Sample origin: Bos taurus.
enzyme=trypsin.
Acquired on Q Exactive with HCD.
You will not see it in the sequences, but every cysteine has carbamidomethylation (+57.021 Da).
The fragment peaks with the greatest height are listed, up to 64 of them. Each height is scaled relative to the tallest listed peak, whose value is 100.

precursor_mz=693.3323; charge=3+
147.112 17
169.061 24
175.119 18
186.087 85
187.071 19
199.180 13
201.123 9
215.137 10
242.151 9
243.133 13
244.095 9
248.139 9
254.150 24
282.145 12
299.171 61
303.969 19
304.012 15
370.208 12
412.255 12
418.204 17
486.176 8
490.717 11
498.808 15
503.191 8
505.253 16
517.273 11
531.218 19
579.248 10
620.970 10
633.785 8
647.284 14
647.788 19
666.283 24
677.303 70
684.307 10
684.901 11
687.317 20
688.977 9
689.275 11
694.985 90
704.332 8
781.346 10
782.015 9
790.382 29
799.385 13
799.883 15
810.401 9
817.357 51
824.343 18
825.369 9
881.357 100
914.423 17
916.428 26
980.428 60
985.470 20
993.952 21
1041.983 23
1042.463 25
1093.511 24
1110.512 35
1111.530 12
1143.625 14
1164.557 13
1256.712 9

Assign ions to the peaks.
y1 +R (175.12) | y3 +NE (418.20) | y4 +V (517.27) | y5 +C (677.30) | y6 +M[Oxidation] (824.34) | y7 +G (881.36) | y8 +V (980.43) | y8²⁺ (490.72) | y9 +L (1093.51) | y10 +A (1164.56) | b2 +GQ (186.09) | b3 +L (299.17) | b4 +I (412.26) | b10 (985.47) | y7-CH4SO (817.36) | y8-CH4SO (916.43) | b2-NH3 (169.06) | b3-NH3 (282.15) | QL internal (242.15) | CVNE internal (503.19)

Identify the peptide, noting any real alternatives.
GQLIAGMDQALVGM[Oxidation]CVNER (0.99)

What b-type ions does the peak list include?
b2, b3, b4 and b10.